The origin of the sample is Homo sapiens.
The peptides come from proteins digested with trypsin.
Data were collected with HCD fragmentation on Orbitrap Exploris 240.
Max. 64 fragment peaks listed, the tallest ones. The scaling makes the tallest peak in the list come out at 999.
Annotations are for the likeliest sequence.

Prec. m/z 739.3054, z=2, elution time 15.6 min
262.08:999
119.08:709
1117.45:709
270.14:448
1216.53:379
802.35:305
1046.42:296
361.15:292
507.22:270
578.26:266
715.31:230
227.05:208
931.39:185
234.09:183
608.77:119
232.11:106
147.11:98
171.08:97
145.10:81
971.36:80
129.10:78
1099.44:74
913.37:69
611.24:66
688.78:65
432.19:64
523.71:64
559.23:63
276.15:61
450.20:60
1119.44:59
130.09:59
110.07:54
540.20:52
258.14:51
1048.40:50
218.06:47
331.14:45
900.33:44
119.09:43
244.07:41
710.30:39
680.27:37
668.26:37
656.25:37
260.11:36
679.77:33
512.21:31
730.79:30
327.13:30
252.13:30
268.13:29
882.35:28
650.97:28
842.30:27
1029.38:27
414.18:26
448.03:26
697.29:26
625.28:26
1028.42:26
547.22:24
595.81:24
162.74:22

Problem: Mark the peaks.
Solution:
b2+ 262.08
y10+ 1117.45
y11+ 1216.53
y7+ 802.35
y9+ 1046.42
b3+ 361.15
y4+ 507.22
y5+ 578.26
y6+ 715.31
y8+ 931.39
a2+ 234.09
y11++ 608.77
int C(+57.02)V-CO 232.11
y1+ 147.11
y1-H2O+ 129.10
y10-H2O+ 1099.44
y8-H2O+ 913.37
y12++ 688.78
b4+ 432.19
y9++ 523.71
y10++ 559.23
y2+ 276.15
y3+ 450.20
y1-NH3+ 130.09
imm H 110.07
y2-H2O+ 258.14
int C(+57.02)VA 331.14
b2-H2O+ 244.07
y12-NH3++ 680.27
int C(+57.02)V 260.11
y12-H2O++ 679.77
prec-NH3++ 730.79
b8-H2O+ 882.35
y9-NH3+ 1029.38
b4-H2O+ 414.18
b10+ 1028.42
b5+ 547.22

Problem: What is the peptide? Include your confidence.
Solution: TC(+57.02)VADESHAGC(+71.04)EK
How sure: probable, 90%